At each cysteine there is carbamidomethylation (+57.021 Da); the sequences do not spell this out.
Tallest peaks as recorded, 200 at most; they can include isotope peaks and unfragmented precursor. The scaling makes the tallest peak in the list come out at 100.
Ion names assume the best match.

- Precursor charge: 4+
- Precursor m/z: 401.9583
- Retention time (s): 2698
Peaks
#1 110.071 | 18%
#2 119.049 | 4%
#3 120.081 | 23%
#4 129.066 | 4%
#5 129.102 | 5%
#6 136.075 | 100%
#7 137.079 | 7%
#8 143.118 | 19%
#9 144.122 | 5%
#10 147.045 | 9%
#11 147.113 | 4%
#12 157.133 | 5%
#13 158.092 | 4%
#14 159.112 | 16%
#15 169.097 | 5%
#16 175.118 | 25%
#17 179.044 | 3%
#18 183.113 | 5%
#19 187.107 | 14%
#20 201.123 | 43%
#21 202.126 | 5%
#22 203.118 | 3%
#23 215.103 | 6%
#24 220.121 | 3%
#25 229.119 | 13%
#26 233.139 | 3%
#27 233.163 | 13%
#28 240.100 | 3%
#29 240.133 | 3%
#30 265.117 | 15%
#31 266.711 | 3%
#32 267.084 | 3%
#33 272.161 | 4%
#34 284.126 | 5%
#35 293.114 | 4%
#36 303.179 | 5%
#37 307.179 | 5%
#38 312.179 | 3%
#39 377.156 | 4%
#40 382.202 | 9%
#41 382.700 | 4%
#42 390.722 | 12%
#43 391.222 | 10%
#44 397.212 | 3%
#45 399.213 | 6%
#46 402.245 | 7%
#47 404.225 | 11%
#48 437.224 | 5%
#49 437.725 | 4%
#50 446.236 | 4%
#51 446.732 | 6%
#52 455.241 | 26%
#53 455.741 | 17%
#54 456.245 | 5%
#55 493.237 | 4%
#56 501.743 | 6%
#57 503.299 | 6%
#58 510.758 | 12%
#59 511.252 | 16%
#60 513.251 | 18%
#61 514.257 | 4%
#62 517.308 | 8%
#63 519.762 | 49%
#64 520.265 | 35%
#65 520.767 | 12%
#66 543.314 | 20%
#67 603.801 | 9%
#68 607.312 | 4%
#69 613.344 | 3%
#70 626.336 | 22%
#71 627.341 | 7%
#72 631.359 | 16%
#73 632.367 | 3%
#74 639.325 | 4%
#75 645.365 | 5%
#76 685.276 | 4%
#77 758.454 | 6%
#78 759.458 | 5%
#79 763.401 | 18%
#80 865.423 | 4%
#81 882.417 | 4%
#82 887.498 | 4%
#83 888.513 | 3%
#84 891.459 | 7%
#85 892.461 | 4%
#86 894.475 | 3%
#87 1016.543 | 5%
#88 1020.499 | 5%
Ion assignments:
175.118,y1
312.179,y2
399.213,y3
513.251,y4
626.336,y5
763.401,y6
382.202,y6^2
891.459,y7
446.236,y7^2
1020.499,y8
510.758,y8^2
639.325,y11^2
215.103,b2
603.801,b11^2
158.092,y1-NH3
437.224,y7-H2O^2
501.743,y8-H2O^2
187.107,a2
272.161,internal LAS
110.071,immonium H
382.700,y6^2 isotope
437.725,y7-H2O^2 isotope
514.257,y4 isotope
627.341,y5 isotope
892.461,y7 isotope
Best match: VDLASVEQHINSHR
ID confidence: near certain
Alternative assignments: none
PTMs: none
Formula: C67H109N23O23
Calculated monoisotopic mass: 1603.8067 Da
Backbone bonds with an ion: 10 of 13
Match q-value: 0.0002
Protein match: Desmoplakin (DSP, P15924)
Location: 209-222
Measured neutral mass: 1603.804 Da
Residues whose order the peaks leave open: V1-D2, A4-V6

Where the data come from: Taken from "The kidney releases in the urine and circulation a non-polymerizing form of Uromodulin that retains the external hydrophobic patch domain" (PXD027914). Taxon: Homo sapiens. Sample conditions: material: urine; method: Orbitrap Exploris 480, FAIMS 3 compensation voltages, 180 min gradient. For digestion, trypsin was used. Fragmentation was carried out by HCD.